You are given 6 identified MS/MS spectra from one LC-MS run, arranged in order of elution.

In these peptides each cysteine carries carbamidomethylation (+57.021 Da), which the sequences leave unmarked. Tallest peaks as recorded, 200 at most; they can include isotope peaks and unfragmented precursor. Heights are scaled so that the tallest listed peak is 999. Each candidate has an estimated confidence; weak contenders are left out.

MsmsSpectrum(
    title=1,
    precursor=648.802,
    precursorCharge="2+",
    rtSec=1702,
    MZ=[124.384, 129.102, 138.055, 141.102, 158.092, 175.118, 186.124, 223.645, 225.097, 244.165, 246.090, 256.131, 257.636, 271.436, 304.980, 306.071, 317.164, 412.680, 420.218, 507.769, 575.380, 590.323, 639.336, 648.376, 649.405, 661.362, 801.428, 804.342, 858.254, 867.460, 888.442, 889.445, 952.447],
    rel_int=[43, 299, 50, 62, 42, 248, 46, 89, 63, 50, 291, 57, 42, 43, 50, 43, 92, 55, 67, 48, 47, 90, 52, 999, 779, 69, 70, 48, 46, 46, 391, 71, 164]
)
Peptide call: MGGVSGM(+15.99)AGLGSTR
Estimated confidence: probable
Peak identities: b3 at 246.090; y1 at 175.118; y10 at 952.447; y6 at 590.323; y7 at 661.362; y4 at 420.218; y1-NH3 at 158.092

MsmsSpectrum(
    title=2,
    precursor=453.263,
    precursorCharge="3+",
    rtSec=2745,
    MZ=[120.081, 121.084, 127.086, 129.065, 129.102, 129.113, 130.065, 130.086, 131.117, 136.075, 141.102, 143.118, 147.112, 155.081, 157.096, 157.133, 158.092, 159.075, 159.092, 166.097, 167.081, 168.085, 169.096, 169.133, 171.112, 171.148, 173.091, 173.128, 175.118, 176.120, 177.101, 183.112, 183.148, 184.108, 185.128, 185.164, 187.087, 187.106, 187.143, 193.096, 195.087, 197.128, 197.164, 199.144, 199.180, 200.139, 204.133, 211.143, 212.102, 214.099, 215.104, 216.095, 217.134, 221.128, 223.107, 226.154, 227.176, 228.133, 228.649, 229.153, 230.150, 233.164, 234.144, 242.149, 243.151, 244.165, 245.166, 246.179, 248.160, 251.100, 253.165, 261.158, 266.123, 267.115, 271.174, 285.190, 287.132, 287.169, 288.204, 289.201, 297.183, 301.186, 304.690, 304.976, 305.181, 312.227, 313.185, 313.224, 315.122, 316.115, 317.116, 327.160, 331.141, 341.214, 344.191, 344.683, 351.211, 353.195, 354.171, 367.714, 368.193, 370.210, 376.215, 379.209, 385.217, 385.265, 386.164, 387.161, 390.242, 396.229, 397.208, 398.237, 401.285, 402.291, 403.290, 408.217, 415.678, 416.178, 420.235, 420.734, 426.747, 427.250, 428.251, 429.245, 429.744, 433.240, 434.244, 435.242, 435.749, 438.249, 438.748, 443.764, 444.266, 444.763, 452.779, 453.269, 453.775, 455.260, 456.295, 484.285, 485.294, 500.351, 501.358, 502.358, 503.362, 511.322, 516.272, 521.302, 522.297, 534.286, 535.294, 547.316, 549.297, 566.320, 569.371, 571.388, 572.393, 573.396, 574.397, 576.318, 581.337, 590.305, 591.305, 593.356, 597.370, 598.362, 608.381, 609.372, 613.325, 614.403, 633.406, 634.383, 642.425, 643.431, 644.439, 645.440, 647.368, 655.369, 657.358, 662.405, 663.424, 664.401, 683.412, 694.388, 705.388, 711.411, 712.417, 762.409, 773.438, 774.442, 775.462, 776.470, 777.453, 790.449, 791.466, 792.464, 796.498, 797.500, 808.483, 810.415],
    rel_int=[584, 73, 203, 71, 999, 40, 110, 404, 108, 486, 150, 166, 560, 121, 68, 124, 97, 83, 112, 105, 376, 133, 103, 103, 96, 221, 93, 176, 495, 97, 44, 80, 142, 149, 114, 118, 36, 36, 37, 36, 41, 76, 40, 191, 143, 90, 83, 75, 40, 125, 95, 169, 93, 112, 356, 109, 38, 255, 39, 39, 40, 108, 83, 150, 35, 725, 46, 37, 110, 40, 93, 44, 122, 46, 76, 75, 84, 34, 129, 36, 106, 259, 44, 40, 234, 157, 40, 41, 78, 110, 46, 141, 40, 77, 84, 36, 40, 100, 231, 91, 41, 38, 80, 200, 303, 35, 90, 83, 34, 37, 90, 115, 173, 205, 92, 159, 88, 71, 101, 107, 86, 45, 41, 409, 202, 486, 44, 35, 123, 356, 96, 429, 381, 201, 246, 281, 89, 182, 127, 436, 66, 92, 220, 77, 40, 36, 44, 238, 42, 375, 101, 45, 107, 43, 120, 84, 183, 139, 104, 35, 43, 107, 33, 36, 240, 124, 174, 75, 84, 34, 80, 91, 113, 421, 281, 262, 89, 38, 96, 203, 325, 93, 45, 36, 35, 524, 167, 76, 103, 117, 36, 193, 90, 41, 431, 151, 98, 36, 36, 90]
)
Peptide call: LRDVLNLTGAGTK
Estimated confidence: secure
Peak identities: y1-H2O at 129.102; y1 at 147.112; b6 at 711.411; y5 at 433.240; b4 at 484.285; y1-NH3 at 130.086; y6 at 534.286; b3 at 385.217; b5 at 597.370; y3 at 305.181; b2-NH3++ at 127.086; b6 iso1 at 712.417; b3-H2O++ at 184.108; a5 at 569.371; y2 at 248.160; y6 iso1 at 535.294; b2-NH3 at 253.165; y7 at 647.368; internal TGAG at 287.132; y4 at 376.215; internal LNL at 341.214; a6 at 683.412; y5 iso1 at 434.244; y6-H2O at 516.272; b3-NH3 at 368.193; imm R at 129.113; y2-H2O at 230.150; b6-NH3 at 694.388; y3-H2O at 287.169

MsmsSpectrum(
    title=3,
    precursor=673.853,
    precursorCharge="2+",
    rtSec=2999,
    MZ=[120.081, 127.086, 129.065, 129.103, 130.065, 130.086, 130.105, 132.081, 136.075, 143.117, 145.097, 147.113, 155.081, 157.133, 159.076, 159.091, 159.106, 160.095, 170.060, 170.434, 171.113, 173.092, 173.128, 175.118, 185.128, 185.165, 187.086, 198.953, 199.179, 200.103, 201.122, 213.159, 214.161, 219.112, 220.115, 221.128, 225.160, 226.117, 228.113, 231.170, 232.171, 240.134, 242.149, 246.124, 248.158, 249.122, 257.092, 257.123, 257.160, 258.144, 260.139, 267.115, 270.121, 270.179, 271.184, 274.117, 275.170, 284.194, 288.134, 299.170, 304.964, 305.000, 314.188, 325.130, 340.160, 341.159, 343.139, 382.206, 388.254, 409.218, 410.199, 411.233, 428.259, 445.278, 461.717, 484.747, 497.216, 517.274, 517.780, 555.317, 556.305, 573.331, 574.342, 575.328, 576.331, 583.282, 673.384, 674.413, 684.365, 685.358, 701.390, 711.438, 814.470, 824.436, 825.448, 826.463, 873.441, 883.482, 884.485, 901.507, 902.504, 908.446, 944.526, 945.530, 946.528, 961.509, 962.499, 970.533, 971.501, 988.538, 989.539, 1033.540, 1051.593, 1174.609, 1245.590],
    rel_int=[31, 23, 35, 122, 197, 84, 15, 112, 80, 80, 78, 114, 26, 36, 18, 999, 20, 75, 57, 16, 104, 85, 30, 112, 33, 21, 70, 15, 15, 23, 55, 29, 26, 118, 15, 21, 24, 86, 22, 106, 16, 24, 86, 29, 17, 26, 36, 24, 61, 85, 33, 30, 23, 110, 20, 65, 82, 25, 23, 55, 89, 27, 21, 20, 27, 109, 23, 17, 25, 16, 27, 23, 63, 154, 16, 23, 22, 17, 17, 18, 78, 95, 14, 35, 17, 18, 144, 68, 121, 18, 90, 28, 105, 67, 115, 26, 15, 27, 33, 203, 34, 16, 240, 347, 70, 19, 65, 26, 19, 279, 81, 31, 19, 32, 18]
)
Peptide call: ATWSSLQQGLQK
Estimated confidence: secure
Peak identities: imm W at 159.091; y9 at 988.538; y8 at 901.507; y4 at 445.278; y1-H2O at 129.103; y6-NH3 at 684.365; y1 at 147.113; b3-H2O at 341.159; y7 at 814.470; internal GL at 171.113; y5 at 573.331; y6 at 701.390; internal LQ at 242.149; b2 at 173.092; y2-NH3 at 258.144; y1-NH3 at 130.086; y2 at 275.170; y9 iso1 at 989.539; internal GL-CO at 143.117; y5-NH3 at 556.305; a2 at 145.097; imm W iso1 at 160.095; internal WS at 274.117; y2-H2O at 257.160; internal QGL at 299.170; internal SL at 201.122; y8 iso1 at 902.504; y8-NH3 at 884.485; internal TW-CO at 260.139; y10 at 1174.609; internal SL-CO at 173.128; internal WS-CO at 246.124; b2-H2O at 155.081; y9-H2O at 970.533; y3 at 388.254; internal QQ at 257.123; internal TW-H2O at 270.121; internal TW at 288.134; y1-H2O iso1 at 130.105

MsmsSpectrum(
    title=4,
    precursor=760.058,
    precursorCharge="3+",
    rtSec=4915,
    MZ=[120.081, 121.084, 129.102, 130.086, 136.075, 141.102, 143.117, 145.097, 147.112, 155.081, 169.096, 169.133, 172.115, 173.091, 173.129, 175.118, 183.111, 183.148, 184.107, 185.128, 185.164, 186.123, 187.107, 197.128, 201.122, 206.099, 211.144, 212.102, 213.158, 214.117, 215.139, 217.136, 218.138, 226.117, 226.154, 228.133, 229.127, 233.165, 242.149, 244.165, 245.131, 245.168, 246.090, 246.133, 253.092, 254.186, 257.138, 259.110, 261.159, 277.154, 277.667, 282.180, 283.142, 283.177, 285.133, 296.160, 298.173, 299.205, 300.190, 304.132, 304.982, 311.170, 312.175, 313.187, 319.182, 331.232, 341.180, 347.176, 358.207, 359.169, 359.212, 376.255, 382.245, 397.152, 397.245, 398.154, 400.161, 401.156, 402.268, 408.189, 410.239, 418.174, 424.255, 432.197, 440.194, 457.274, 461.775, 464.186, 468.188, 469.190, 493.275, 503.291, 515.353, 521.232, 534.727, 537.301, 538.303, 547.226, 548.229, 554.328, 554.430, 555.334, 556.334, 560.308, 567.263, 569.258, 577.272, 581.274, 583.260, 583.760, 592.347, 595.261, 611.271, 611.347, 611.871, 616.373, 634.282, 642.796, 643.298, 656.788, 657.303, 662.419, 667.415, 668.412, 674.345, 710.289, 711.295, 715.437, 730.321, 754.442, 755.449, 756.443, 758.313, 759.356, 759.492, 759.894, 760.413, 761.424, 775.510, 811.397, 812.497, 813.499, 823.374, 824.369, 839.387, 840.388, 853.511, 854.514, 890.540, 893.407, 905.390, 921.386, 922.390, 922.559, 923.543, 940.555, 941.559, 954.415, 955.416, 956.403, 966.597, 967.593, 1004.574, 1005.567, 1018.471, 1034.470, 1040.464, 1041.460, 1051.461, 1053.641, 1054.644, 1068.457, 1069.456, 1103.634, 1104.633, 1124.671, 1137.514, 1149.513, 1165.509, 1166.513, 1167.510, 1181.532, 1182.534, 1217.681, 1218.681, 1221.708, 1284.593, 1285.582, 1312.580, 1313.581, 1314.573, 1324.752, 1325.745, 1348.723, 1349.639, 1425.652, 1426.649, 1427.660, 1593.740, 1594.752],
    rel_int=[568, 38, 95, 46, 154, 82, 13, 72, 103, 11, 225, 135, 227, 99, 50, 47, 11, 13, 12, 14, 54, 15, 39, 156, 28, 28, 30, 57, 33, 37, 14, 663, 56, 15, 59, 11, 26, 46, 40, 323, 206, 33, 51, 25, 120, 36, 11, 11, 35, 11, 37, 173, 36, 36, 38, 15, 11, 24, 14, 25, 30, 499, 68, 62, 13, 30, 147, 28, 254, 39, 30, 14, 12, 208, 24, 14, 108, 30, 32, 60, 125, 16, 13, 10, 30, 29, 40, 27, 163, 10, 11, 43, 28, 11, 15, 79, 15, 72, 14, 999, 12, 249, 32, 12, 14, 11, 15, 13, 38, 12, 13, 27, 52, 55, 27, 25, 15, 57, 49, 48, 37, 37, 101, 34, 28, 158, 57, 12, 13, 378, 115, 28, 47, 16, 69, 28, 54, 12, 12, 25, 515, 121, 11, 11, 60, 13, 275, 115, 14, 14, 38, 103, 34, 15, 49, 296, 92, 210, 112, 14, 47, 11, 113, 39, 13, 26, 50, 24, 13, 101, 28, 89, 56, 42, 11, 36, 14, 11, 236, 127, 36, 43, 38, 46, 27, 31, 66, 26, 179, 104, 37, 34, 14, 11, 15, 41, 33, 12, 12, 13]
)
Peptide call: MIYFFHDPNFLVSIPVNPK
Estimated confidence: secure
Peak identities: y5 at 554.328; a2 at 217.136; imm F at 120.081; internal PVN at 311.170; y7 at 754.442; y2 at 244.165; y8 at 853.511; y3 at 358.207; y5 iso1 at 555.334; b9 at 1165.509; internal VS-H2O at 169.096; b7 at 954.415; b2 at 245.131; b10 at 1312.580; internal LVS-H2O at 282.180; internal PV at 197.128; imm Y at 136.075; y3-NH3 at 341.180; internal PV-CO at 169.133; b9 iso1 at 1166.513; internal HD at 253.092; y7 iso1 at 755.449; y8 iso1 at 854.514; b7 iso1 at 955.416; internal FHD at 400.161; b10 iso1 at 1313.581; y1 at 147.112; y6 at 667.415; y1-H2O at 129.102; y5-NH3 at 537.301; internal FFHD at 547.226; internal PVN iso1 at 312.175; b3 at 408.189; b6 at 839.387; y2-H2O at 226.154; internal PN at 212.102; a2 iso1 at 218.138; internal LV-CO at 185.164; internal SI-CO at 173.129; b10++ at 656.788; y9 at 966.597; y1-NH3 at 130.086; internal FL-CO at 233.165; b11 at 1425.652; internal VS at 187.107; internal PNF at 359.169; b9++ at 583.260; imm F iso1 at 121.084; internal FH at 285.133; b10 iso2 at 1314.573; internal VN at 214.117; y5++ at 277.667; b9 iso2 at 1167.510; internal FL at 261.159; y12 at 1324.752; y6 iso1 at 668.412; b11 iso1 at 1426.649; internal LV at 213.158; y2 iso1 at 245.168; y5 iso2 at 556.334; internal IP at 211.144; y3 iso1 at 359.212; y4 at 457.274; internal SI at 201.122; internal HDPN at 464.186; internal YFFH at 595.261; b2 iso1 at 246.133; a6 at 811.397; internal VSIP at 397.245; y5-NH3 iso1 at 538.303; internal VN-CO at 186.123; internal FFHD iso1 at 548.229; y12 iso1 at 1325.745; internal LVS at 300.190; a9 at 1137.514; internal IP-CO at 183.148; internal IPVN at 424.255; b8 at 1051.461; b13-H2O iso1 at 1594.752; b6 iso1 at 840.388; b9++ iso1 at 583.760; b13-H2O at 1593.740; b11 iso2 at 1427.660; internal PN-CO at 184.107; internal SIP at 298.173; y9 iso1 at 967.593; internal FH-CO at 257.138; internal IY at 277.154; internal SI-H2O at 183.111
Another precursor seems to contribute: TAMNVNDLFLAIAK [z=2] - b2 at 173.091; b3 at 304.132; y3 at 331.232; y4 at 402.268; b4 at 418.174; y5 at 515.353; y6 at 662.419; y9 at 1004.574; y11 at 1217.681; y12 at 1348.723

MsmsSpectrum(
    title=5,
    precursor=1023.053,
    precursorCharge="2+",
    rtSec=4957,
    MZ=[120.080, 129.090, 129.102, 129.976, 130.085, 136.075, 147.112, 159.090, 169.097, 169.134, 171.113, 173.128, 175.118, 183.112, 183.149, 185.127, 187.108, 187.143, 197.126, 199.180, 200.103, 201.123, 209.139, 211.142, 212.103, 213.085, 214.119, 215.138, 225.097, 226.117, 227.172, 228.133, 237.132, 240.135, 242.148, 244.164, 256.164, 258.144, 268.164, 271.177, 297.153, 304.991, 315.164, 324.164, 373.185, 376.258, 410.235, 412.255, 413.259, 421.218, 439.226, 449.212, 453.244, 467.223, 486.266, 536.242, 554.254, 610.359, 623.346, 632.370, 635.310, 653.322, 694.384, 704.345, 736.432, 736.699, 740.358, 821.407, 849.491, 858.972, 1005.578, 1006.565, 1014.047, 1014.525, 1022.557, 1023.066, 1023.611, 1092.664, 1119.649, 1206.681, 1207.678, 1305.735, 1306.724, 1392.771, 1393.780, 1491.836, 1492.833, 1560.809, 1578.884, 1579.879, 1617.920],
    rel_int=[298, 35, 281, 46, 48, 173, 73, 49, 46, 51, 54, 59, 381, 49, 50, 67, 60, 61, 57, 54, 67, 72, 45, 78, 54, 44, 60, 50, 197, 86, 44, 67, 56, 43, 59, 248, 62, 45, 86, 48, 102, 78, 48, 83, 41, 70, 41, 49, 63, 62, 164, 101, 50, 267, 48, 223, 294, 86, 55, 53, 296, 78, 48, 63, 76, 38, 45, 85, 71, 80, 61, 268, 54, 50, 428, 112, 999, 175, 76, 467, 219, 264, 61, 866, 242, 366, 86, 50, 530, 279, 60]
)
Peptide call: ETVHSVSVSLAQLSATIFR
Estimated confidence: secure
Peak identities: y13 at 1392.771; y15 at 1578.884; y11 at 1206.681; y1 at 175.118; y14 at 1491.836; imm F at 120.080; b6-H2O at 635.310; b5 at 554.254; y15 iso1 at 1579.879; y9 at 1006.565; b4 at 467.223; y12 at 1305.735; y13 iso1 at 1393.780; b5-H2O at 536.242; y11 iso1 at 1207.678; internal HS at 225.097; a4 at 439.226; b4-H2O at 449.212; y14 iso1 at 1492.833; b8-H2O at 821.407; internal VHS at 324.164; b6 at 653.322; y10 at 1119.649; internal TV at 201.123; internal AQ at 200.103; internal LA at 185.127; internal TI-CO at 187.143; internal SV at 187.108; internal TV-CO at 173.128; internal QL at 242.148; internal TI-H2O at 197.126; internal VH at 237.132; prec-H2O++ at 1014.047; internal TI at 215.138; prec-NH3++ at 1014.525; internal TV-H2O at 183.112; y6 at 694.384; internal SV-H2O at 169.097; internal VH-CO at 209.139; b7 at 740.358; b2-H2O at 213.085

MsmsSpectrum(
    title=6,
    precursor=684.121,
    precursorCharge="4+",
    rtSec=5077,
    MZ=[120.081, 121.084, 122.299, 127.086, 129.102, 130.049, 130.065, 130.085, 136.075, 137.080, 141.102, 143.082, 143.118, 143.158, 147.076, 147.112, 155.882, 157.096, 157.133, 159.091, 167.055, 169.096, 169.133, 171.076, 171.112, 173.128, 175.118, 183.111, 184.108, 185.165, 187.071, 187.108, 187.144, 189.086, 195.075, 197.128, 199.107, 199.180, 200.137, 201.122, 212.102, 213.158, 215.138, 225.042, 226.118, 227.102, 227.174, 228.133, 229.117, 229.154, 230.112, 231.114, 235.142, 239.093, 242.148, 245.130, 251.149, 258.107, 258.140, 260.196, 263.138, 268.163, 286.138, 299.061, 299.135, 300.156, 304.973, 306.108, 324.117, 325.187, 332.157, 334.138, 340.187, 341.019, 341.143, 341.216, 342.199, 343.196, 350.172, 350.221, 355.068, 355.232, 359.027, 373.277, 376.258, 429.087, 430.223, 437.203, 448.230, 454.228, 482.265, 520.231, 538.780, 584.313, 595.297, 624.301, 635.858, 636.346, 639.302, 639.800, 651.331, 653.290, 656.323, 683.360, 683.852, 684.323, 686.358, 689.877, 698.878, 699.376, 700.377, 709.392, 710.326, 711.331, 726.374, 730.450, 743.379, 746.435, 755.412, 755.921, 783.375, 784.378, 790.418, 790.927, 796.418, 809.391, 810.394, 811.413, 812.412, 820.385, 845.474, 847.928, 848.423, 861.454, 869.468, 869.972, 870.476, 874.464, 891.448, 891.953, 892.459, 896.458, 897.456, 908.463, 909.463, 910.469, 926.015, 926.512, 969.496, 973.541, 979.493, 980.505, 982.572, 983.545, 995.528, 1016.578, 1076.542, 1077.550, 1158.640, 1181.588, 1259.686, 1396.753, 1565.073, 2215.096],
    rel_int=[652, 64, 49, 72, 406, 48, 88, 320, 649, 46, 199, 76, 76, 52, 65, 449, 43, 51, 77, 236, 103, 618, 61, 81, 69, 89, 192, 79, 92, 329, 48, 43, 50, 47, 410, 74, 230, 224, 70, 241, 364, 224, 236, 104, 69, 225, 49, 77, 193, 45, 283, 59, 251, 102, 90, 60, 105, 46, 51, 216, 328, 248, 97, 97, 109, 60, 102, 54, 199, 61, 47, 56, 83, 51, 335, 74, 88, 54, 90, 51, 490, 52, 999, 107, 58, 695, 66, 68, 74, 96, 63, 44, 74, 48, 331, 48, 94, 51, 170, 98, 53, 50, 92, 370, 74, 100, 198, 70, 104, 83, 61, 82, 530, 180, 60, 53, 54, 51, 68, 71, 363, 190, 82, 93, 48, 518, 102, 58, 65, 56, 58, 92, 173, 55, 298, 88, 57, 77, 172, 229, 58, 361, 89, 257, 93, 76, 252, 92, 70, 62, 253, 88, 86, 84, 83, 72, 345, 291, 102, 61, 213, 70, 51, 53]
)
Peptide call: NPELSTQLIDIIHTAASQANKDLLK
Estimated confidence: secure
Peak identities: y1 at 147.112; b2-NH3 at 195.075; y1-H2O at 129.102; b2 at 212.102; b3 at 341.143; y1-NH3 at 130.085; y16++ at 869.468; internal AAS at 230.112; b9-NH3 at 979.493; y17++ at 926.015; y2 at 260.196; y12 at 1259.686; b3-NH3 at 324.117; y3 at 373.277; y13++ at 698.878; y11 at 1158.640; b4 at 454.228; a2 at 184.108; internal PELSTQ at 656.323; y17++ iso1 at 926.512; internal LID at 342.199; y16++ iso1 at 869.972; b9-NH3 iso1 at 980.505; y18++ at 982.572; internal PEL at 340.187; y13++ iso1 at 699.376; y9 at 1016.578; y13 at 1396.753; y13-H2O++ at 689.877; y14++ at 755.412; b4-NH3 at 437.203; y18-H2O++ at 973.541; internal TQL-H2O at 325.187; internal AAS iso1 at 231.114; y16++ iso2 at 870.476; internal TQL at 343.196; y6 at 730.450; internal QLI at 355.232; y3++ at 187.144; b6-H2O at 624.301

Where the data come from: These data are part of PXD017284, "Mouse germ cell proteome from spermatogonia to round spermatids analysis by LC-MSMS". The sample under study is from Mus musculus. Sample conditions: material: male germ cells; fraction: fraction 5. Enzymatic digestion was performed using trypsin. Spectra were acquired by HCD fragmentation; the instrument was Q Exactive HF.